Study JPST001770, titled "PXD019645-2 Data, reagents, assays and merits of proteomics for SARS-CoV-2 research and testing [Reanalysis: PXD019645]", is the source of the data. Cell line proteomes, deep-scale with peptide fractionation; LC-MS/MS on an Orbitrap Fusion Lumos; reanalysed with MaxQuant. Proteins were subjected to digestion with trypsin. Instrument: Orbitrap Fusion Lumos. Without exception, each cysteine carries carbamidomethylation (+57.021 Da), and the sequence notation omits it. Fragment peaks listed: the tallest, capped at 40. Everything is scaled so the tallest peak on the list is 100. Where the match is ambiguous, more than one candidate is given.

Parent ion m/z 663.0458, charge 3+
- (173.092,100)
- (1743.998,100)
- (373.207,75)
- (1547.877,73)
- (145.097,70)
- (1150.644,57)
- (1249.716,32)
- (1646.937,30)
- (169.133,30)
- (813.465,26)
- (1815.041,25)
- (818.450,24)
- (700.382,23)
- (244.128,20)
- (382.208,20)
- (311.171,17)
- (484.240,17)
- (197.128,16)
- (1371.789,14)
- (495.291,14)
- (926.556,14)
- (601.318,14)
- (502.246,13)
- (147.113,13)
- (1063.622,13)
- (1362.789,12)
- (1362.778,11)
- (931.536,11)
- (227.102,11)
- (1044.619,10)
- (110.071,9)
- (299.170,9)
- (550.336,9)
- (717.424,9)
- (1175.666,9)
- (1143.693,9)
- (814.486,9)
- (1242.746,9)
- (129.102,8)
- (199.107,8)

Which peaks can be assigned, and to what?
m/z 173.09: b(2)
m/z 1744.00: y(16)
m/z 373.21: y(3)
m/z 1547.88: y(14)
m/z 145.10: a(2)
m/z 1150.64: y(10)
m/z 1249.72: y(11)
m/z 1646.94: y(15)
m/z 169.13: internal PV-CO
m/z 813.47: y(7)
m/z 1815.04: y(17)
m/z 700.38: y(6)
m/z 244.13: b(3)
m/z 382.21: internal APVN
m/z 311.17: internal PVN
m/z 484.24: y(4)-H2O
m/z 197.13: internal PV
m/z 495.29: internal PVNAL
m/z 926.56: y(8)
m/z 601.32: y(5)
m/z 502.25: y(4)
m/z 147.11: y(1)
m/z 1063.62: y(9)
m/z 1362.79: y(12)
m/z 227.10: internal EP
m/z 110.07: imm(H)
m/z 299.17: internal NAL
m/z 717.42: y(13)++
m/z 129.10: y(1)-H2O
m/z 199.11: internal EP-CO

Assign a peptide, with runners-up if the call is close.
1. TAAPVNALVSHLLVVEPEK, 99%

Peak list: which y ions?
y1, y3, y4, y5, y6, y7, y8, y9, y10, y11, y12, y13, y14, y15, y16 and y17.

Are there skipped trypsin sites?
It has none.

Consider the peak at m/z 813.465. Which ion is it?
It is y(7) at m/z 813.465: the last 7 residues (LVVEPEK), charge 1+.